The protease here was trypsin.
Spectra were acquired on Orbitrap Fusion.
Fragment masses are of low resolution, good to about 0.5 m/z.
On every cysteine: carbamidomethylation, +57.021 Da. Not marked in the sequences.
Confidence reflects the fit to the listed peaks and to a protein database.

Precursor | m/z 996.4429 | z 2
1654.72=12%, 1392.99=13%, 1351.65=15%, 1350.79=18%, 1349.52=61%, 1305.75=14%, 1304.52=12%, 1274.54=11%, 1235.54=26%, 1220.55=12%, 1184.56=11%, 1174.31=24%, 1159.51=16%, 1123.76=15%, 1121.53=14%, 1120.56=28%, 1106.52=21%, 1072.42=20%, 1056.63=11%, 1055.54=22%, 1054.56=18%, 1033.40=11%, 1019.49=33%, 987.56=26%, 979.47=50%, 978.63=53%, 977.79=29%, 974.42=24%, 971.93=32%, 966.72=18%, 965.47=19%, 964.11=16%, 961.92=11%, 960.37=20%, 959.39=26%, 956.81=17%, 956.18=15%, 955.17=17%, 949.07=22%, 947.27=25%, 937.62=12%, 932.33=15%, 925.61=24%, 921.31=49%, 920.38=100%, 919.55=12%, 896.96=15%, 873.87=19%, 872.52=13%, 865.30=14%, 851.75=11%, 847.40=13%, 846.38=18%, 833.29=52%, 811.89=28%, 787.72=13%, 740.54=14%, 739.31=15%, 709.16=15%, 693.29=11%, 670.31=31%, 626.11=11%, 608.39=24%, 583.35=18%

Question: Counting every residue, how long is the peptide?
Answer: 18 residues long.

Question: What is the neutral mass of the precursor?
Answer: The m/z less the proton mass (1.00728), all multiplied by 2, is 1990.871 Da.

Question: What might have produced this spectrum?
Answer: AAGTDNLNDTVSYSNMYR
Confidence: 99%
Other candidates: none

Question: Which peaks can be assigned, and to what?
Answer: y4 (583.35) | y5 (670.31) | b8-18 (739.31) | y6 (833.29) | y14^2+ (846.38) | b9 (872.52) | y15^2+ (896.96) | y7 (920.38) | y7 M+1 (921.31) | y16^2+ (925.61) | precursor-18^2+ (987.56) | y8 (1019.49) | b11-18 (1054.56) | b11-17 (1055.54) | b11-17 M+1 (1056.63) | b11 (1072.42) | y9 (1120.56) | y9 M+1 (1121.53) | b12 (1159.51) | y10 (1235.54) | b13-18 (1304.52) | y11 (1349.52) | b16 (1654.72)

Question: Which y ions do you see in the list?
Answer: y4, y5, y6, y7, y8, y9, y10, y11, y14, y15 and y16.

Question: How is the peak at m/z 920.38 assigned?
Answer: m/z 920.38 represents y7, namely the last 7 residues (SYSNMYR), charge 1+.

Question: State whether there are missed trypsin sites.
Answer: No.